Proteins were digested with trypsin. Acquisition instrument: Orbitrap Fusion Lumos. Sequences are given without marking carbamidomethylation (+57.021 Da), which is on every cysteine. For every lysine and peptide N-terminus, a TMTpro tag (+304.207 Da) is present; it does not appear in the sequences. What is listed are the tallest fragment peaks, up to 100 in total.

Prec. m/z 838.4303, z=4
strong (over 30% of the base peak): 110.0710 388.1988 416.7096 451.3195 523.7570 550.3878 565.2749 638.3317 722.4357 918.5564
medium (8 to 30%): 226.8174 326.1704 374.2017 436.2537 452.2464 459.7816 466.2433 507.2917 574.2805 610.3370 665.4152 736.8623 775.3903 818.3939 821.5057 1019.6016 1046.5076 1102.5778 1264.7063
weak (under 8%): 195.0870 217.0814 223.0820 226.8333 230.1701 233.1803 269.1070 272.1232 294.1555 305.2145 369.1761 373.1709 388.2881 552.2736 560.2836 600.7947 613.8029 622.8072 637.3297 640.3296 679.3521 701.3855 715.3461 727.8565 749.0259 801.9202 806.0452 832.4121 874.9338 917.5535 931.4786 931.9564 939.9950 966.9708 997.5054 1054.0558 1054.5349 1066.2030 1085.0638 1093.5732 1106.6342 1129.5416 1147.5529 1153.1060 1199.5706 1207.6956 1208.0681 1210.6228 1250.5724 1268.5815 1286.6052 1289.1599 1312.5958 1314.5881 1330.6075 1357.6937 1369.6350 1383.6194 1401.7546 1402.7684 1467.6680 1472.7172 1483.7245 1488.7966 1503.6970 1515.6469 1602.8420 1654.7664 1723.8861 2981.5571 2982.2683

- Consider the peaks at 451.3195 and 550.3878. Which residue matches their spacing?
  The gap comes to 99.0683. The residue that fits is valine (V), residue mass 99.0684.

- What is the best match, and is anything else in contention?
  MAMHGVDTPIDYLNSHGTSTPVGDVK, 99%

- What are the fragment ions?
  m/z 110.0710: imm(H)
m/z 195.0870: internal-HG
m/z 217.0814: internal-DT
m/z 269.1070: internal-MH
m/z 272.1232: internal-GVD
m/z 294.1555: internal-HGV
m/z 305.2145: whole tag
m/z 326.1704: internal-PID
m/z 369.1761: internal-PVGD
m/z 373.1709: internal-GVDT
m/z 388.1988: b4++
m/z 416.7096: b5++
m/z 436.2537: b1
m/z 451.3195: y1
m/z 459.7816: y6++
m/z 466.2433: b6++
m/z 507.2917: b2
m/z 523.7570: b7++
m/z 550.3878: y2
m/z 565.2749: b8-H2O++
m/z 574.2805: b8++
m/z 610.3370: a3
m/z 613.8029: b9-H2O++
m/z 622.8072: b9++
m/z 638.3317: b3
m/z 665.4152: y3
m/z 679.3521: b10++
m/z 701.3855: y11++
m/z 715.3461: b17+++
m/z 722.4357: y4
m/z 727.8565: b11-H2O++
m/z 736.8623: b11++
m/z 749.0259: b18+++
m/z 775.3903: b4
m/z 801.9202: y13++
m/z 818.3939: b12++
m/z 821.5057: y5
m/z 832.4121: b5
m/z 874.9338: b13++
m/z 918.5564: y6
m/z 931.4786: b6
m/z 931.9564: b14++
m/z 939.9950: y15++
m/z 997.5054: y16++
m/z 1019.6016: y7
m/z 1046.5076: b7
m/z 1054.0558: y17++
m/z 1093.5732: y18-H2O++
m/z 1102.5778: y18++
m/z 1106.6342: y8
m/z 1129.5416: b8-H2O
m/z 1147.5529: b8
m/z 1153.1060: y19++
m/z 1208.0681: b20-H2O++
m/z 1210.6228: y20++
m/z 1264.7063: y10
m/z 1357.6937: b10
m/z 1401.7546: y11
m/z 1402.7684: y11 13C
m/z 1472.7172: b11
m/z 1488.7966: y12
m/z 1602.8420: y13